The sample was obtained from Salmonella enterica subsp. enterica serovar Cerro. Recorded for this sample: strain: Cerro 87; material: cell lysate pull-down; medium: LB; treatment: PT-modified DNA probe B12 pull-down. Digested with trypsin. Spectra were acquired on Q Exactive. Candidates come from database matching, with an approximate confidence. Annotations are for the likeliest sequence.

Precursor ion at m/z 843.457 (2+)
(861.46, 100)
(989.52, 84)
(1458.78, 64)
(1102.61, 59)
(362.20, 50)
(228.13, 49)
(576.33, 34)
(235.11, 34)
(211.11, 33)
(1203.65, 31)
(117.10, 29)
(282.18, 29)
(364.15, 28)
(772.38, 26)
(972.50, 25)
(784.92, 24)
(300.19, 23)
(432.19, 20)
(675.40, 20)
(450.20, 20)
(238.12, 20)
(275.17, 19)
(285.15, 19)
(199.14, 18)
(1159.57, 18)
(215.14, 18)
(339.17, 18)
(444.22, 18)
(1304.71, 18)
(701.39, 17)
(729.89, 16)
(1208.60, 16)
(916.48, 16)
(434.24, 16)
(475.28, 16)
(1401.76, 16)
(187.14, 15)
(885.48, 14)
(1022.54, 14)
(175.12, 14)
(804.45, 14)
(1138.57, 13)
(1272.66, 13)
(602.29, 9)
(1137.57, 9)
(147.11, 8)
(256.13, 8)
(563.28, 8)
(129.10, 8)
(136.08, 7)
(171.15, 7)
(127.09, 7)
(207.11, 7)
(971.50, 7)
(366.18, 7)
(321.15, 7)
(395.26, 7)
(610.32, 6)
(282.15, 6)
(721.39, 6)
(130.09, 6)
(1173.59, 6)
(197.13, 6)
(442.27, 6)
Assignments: y9 (861.46); y10 (989.52); y15 (1458.78); y11 (1102.61); y4 (362.20); b2 (228.13); y6 (576.33); b2-NH3 (211.11); y12 (1203.65); y10-NH3 (972.50); y16-H2O^2 (784.92); y7 (675.40); internal-GPT-H2O (238.12); y3 (275.17); b3 (285.15); internal-TL (215.14); y13 (1304.71); y14^2 (701.39); y15^2 (729.89); y5 (475.28); y14 (1401.76); internal-TL-CO (187.14); y8 (804.45); y1 (147.11); internal-GPT (256.13); y1-H2O (129.10); y10-H2O (971.50); y1-NH3 (130.09); internal-TL-H2O (197.13)
What it could be:
* VQGPTTLQGEVTISGAK, high, 99%
Mods: none | Share of listed intensity explained: 62% | Cleavages seen: 14 of 16 | Observed mass: 1684.899 Da